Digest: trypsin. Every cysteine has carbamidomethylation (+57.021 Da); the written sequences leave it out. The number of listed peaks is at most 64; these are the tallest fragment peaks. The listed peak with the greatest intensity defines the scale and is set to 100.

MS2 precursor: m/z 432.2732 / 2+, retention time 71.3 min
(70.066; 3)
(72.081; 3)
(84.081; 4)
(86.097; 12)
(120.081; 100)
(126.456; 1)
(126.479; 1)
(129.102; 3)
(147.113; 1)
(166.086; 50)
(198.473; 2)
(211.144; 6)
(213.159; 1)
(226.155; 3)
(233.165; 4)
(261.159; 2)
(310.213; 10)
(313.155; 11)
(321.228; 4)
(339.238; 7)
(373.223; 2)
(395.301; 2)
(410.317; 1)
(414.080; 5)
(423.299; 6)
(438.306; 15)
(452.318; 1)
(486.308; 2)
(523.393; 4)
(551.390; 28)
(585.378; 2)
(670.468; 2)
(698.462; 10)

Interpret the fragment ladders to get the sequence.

Precursor m/z 432.2732 at 2+ works out to 862.532 Da neutral mass.

b series read N-terminus first; origin at a proton (1.007):
b2 226.155: +225.148 = a gap (could be K + P, in either order)
b3 339.238: +113.083 = L/I
b4 438.306: +99.068 = V
b5 551.390: +113.084 = L/I
b6 698.462: +147.072 = F
The whole peptide (MH+ - H2O) lies 147.07 above the last b ion, matching F

Reading, N- to C-terminus: {225.148}LVLFF (unresolved stretches are given as masses). Mass does not tell L from I, so L stands for either.

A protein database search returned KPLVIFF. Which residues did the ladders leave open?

Gap 225.148 -> KP (225.148)
Its calculated mass is 862.532 Da, and the precursor gives 862.532.

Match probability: 95%
Peaks accounted for:
mz,ion
120.081,immonium F
166.086,y1
551.390,b5
438.306,b4
86.097,immonium L/I
313.155,y2
310.213,PLV internal
698.462,b6
339.238,b3
211.144,b4-NH3²⁺
423.299,PLVI internal
523.393,a5
84.081,immonium K-NH3
321.228,b3-H2O
233.165,IF-CO internal
226.155,b2
72.081,immonium V
70.066,immonium P
261.159,IF internal
670.468,a6
213.159,LV internal